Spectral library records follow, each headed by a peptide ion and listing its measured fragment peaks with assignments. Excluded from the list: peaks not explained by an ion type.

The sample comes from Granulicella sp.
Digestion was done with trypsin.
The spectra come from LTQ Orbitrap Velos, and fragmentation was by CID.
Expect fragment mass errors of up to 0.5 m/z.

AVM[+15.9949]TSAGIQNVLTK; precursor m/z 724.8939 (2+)
361.3 163 y3
419.3 145 b4
488.2 267 b5-H2O
559.2 380 b6-H2O
574.4 214 y5
577.3 253 b6
631.1 460 y12-H2O²⁺
634.2 126 b7
640.2 673 y12²⁺
702.4 519 y6
729.5 159 b8-H2O
747.3 213 b8
815.5 148 y7
872.5 999 y8
873.5 549 y8 13C
875.3 97 b9
943.6 797 y9
944.6 259 y9 13C
1030.7 193 y10
1031.6 151 y10 13C
1088.6 200 b11
1131.7 213 y11
1132.7 116 y11 13C
1184.6 99 b12-NH3
1302.6 100 b13
Confidence in the match: 99%

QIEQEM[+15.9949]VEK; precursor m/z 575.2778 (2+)
276.1 16 y2
354.1 24 b3-NH3
375.3 19 y3
445.9 59 y7-H2O²⁺
454.6 31 y7²⁺
522.4 42 y4
566.4 999 precursor-H2O²⁺
651.3 71 y5
652.4 26 y5 13C
758.2 22 b6-NH3
779.4 47 y6
780.4 16 y6 13C
857.3 23 b7-NH3
908.4 62 y7
909.4 26 y7 13C
986.4 35 b8-NH3
987.4 12 b8-NH3 13C
Confidence in the match: 99%